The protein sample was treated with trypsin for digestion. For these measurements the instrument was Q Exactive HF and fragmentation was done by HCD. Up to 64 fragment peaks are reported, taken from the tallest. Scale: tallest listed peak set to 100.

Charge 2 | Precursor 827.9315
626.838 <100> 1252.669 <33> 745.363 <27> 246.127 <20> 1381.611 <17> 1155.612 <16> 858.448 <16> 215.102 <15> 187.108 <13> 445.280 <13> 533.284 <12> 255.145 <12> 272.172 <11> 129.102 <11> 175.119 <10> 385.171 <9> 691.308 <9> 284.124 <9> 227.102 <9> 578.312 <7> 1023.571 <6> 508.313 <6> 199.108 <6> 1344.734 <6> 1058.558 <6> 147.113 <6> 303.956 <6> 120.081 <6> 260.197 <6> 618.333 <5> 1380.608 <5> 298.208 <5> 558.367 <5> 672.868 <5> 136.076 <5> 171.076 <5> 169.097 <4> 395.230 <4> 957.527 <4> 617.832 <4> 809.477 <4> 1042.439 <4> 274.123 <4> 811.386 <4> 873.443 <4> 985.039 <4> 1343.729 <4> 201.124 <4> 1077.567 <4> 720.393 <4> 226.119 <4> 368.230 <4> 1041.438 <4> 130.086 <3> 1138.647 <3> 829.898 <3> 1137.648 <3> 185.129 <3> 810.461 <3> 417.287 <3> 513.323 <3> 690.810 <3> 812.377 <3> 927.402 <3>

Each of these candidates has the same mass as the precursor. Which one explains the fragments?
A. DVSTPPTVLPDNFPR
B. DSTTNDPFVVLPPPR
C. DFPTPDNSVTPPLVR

The answer is A. Matched b and y ions by option: 11 for A, 2 for B and 1 for C.

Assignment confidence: secure, 99%
Matched peaks: 175.12 -> y1 | 272.17 -> y2 | 533.28 -> y4 | 745.36 -> y6 | 858.45 -> y7 | 1058.56 -> y9 | 1155.61 -> y10 | 578.31 -> y10++ | 1252.67 -> y11 | 626.84 -> y11++ | 215.10 -> b2 | 255.15 -> y2-NH3 | 617.83 -> y11-H2O++ | 284.12 -> b3-H2O | 385.17 -> b4-H2O | 187.11 -> a2 | 199.11 -> internal-TP | 201.12 -> internal-TV | 395.23 -> internal-PPTV | 508.31 -> internal-PPTVL | 120.08 -> Imm-F | 618.33 -> y11-H2O++ isotope